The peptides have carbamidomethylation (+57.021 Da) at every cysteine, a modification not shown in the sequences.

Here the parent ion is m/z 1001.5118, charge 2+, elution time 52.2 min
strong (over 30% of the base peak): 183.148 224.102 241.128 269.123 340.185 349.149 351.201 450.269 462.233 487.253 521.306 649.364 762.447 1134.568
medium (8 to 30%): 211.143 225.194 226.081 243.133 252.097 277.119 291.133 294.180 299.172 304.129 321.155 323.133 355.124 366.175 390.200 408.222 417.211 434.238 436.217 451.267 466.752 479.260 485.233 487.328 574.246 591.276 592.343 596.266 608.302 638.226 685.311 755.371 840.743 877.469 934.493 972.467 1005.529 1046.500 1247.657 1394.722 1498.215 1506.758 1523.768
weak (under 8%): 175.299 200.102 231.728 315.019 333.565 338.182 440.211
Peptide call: (+26)-QNPIEFIEAGDIGAAVGFK, probable
Modified residues: an acetaldehyde adduct on the N-terminus | Monoisotopic mass: 2001.0207 Da | Error: -5.8 ppm | Share of listed intensity explained: 75% | Organism: Flavobacterium johnsoniae
Interpreted peaks:
internal PI-CO 183.148
internal GAA 200.102
internal PI 211.143
a2 241.128
internal IE 243.133
b2-NH3 252.097
b2 269.123
internal EF 277.119
y2 294.180
internal GAAV 299.172
a3 338.182
internal PIE 340.185
b3-NH3 349.149
y3 351.201
b3 366.175
internal IEF 390.200
y4 450.269
a4 451.267
b4-NH3 462.233
b4 479.260
internal PIEF 487.253
y5 521.306
b5-NH3 591.276
y6 592.343
b5 608.302
y7 649.364
b6 755.371
y8 762.447
y9 877.469
y10 934.493
y11 1005.529
y12 1134.568
y13 1247.657
y14 1394.722
y15 1523.768

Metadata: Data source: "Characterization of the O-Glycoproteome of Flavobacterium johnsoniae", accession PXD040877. Taxonomy: Flavobacterium johnsoniae UW101. Sample conditions: strain: UW101; material: soluble fraction; extract: SDS-PAGE gel bands, trypsin digest. Proteins were subjected to digestion with trypsin. MS instrument: Orbitrap Fusion Lumos.